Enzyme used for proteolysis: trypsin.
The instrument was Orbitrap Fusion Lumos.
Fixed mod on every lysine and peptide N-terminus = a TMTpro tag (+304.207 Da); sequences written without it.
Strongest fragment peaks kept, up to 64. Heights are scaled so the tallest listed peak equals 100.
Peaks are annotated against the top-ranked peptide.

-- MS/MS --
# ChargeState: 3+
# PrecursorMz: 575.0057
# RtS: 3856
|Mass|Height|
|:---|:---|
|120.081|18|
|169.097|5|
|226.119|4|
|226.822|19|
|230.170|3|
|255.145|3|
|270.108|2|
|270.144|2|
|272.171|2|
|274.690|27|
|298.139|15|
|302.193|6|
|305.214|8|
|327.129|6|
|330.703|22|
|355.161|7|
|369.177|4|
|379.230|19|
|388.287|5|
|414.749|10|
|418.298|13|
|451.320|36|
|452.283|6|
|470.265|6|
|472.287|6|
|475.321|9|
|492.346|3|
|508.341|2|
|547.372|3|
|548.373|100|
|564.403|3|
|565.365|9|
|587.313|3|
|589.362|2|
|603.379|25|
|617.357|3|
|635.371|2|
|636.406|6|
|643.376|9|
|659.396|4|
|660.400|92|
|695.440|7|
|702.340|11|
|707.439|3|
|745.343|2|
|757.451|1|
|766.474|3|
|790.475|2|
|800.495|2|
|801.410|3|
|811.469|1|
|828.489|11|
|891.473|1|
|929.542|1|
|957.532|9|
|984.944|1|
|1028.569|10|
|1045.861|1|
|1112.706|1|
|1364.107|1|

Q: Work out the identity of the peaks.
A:
y1 +K: 451.32
y2 +P: 548.37
y2++: 274.69
y3 +F: 695.44
y4 +A: 766.47
b1 +I: 418.30
b2 +G: 475.32
b3 +Q: 603.38
b4 +G: 660.40
b5 +P: 757.45
b6 +A: 828.49
b7 +E: 957.53
b8 +A: 1028.57
b4-NH3: 643.38
b6-NH3: 811.47
a6: 800.50
a7: 929.54
PA internal: 169.10
GPA internal: 226.12
PAE internal: 298.14
GPAE internal: 355.16
PAEA internal: 369.18
imm F: 120.08
cleaved tag: 305.21

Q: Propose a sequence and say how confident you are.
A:
1. IGQGPAEAFPK	99%